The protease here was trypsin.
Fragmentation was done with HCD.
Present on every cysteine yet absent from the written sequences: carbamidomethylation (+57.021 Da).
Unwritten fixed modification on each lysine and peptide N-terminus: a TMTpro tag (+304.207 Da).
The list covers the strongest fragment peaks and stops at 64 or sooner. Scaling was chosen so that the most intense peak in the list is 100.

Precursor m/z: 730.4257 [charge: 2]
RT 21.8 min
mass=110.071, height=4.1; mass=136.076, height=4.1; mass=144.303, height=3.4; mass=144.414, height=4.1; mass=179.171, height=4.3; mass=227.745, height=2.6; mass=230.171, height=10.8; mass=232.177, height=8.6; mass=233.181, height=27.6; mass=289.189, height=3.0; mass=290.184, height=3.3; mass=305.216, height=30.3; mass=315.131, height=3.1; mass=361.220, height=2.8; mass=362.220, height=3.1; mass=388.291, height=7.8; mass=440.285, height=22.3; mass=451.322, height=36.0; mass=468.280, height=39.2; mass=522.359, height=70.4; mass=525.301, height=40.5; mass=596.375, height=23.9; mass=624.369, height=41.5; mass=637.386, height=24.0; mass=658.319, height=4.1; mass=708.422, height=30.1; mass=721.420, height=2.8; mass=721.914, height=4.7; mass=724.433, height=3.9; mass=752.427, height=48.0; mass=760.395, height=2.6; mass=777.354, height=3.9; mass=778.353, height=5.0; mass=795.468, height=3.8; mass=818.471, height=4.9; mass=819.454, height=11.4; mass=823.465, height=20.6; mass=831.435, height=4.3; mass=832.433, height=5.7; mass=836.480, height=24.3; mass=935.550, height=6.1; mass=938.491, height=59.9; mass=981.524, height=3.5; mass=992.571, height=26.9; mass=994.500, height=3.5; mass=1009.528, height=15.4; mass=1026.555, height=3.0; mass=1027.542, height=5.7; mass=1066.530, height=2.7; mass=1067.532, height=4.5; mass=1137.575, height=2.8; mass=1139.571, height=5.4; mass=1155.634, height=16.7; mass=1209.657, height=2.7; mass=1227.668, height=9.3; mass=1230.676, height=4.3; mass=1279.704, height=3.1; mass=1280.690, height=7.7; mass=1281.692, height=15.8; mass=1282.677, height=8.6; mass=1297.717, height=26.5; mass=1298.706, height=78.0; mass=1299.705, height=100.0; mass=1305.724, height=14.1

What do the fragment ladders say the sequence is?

The precursor has m/z 730.4257 and charge 2+, which gives a neutral mass of 1458.837 Da.

y ladder, starting at 19.018 for water plus a proton, read from the C-terminus:
y1 451.322: +432.304 = K(+304.21)
y2 522.359: +71.037 = A
y3 637.386: +115.027 = D
y4 708.422: +71.036 = A
y5 836.480: +128.058 = Q
y6 935.550: +99.070 = V
y7 992.571: +57.021 = G
From the last y ion to the whole peptide (MH+): 467.27 = Y with the terminal +304.21

With a proton (1.007) as the starting point, the b ladder from the N-terminus reads:
b1 468.280: +467.273 = Y with the terminal +304.21
b2 525.301: +57.021 = G
b3 624.369: +99.068 = V
b4 752.427: +128.058 = Q
b5 823.465: +71.038 = A
b6 938.491: +115.026 = D
b7 1009.528: +71.037 = A
Going from the last b ion to the whole peptide (MH+ minus water): 432.31 = K(+304.21)

So the match is YGVQADAK, and its mass works out to 1458.833 Da.

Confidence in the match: 0.99
Annotation:
136.076: immonium Y
305.216: tag ion
315.131: internal-QAD
440.285: a1
451.322: y1
468.280: b1
522.359: y2
525.301: b2
596.375: a3
624.369: b3
637.386: y3
708.422: y4
721.420: precursor-H2O²⁺
721.914: precursor-NH3²⁺
724.433: a4
752.427: b4
795.468: a5
818.471: y5-H2O
819.454: y5-NH3
823.465: b5
836.480: y5
935.550: y6
938.491: b6
992.571: y7
1009.528: b7